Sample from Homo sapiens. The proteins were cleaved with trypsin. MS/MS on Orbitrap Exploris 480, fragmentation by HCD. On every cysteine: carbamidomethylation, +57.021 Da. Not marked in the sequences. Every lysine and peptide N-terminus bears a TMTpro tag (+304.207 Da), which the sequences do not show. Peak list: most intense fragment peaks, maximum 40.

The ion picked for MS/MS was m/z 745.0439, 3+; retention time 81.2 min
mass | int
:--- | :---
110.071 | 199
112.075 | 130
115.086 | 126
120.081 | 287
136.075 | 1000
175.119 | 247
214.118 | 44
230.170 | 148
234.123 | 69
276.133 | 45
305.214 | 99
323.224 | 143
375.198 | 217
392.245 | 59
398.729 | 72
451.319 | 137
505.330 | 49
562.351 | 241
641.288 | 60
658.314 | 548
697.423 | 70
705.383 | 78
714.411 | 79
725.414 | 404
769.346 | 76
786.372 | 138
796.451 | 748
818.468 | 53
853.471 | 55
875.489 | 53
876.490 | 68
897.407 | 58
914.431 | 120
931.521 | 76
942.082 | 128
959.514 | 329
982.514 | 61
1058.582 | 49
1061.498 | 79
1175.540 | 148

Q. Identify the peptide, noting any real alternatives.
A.
#1 SLGYAYVNFQQPADAER, probability 99%

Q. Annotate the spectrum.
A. 136.075 is imm(Y) | 796.451 is b5 | 658.314 is y6 | 725.414 is b4 | 959.514 is b6 | 120.081 is imm(F) | 175.119 is y1 | 562.351 is b3 | 375.198 is y3 | 1175.540 is y10 | 786.372 is y7 | 914.431 is y8 | 305.214 is cleaved tag | 1061.498 is y9 | 931.521 is a6 | 769.346 is y7-17 | 697.423 is a4 | 641.288 is y6-17 | 392.245 is b1 | 897.407 is y8-17 | 505.330 is b2 | 1058.582 is b7 | 276.133 is internal FQ | 214.118 is internal VN

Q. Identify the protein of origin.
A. Polyadenylate-binding protein 1 (PABPC1, P11940), residues 51 to 67; number of other genes with the same peptide: 1.

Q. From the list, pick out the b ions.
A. b1, b2, b3, b4, b5, b6 and b7.